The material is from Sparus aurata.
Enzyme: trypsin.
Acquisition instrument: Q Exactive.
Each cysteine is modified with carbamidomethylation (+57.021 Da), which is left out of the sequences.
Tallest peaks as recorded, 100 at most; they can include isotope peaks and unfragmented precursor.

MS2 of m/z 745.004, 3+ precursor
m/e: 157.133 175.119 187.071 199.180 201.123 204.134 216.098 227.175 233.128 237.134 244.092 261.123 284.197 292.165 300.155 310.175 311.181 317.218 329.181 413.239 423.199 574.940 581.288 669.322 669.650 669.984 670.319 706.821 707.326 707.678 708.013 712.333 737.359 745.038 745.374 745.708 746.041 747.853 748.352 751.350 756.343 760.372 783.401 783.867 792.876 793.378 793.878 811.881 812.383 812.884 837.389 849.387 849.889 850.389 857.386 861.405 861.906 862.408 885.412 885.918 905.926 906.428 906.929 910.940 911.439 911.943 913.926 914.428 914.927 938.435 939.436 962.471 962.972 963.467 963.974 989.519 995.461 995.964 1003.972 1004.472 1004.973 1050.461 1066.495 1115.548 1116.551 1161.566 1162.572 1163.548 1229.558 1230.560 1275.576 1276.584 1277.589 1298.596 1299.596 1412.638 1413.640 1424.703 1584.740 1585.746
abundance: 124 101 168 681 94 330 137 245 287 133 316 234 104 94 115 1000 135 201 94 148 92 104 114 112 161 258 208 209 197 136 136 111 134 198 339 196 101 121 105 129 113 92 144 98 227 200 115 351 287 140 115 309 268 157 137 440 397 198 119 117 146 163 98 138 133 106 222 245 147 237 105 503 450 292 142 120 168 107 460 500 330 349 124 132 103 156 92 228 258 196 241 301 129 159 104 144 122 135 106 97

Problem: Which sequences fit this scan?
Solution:
- GGEYGFGAAFDGDGDRNMVLGK: near certain, 99%

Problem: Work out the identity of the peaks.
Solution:
m/z 204.134: y2+
m/z 216.098: a3+
m/z 244.092: b3+
m/z 317.218: y3+
m/z 581.288: y11++
m/z 712.333: y13++
m/z 747.853: y14++
m/z 748.352: y14++ 13C
m/z 811.881: y16++
m/z 812.383: y16++ 13C
m/z 812.884: y16++ 13C2
m/z 885.412: y17++
m/z 885.918: y17++ 13C
m/z 913.926: y18++
m/z 914.428: y18++ 13C
m/z 914.927: y18++ 13C2
m/z 989.519: y9+
m/z 995.461: y19++
m/z 995.964: y19++ 13C
m/z 1161.566: y11+
m/z 1162.572: y11+ 13C
m/z 1276.584: y12+
m/z 1277.589: y12+ 13C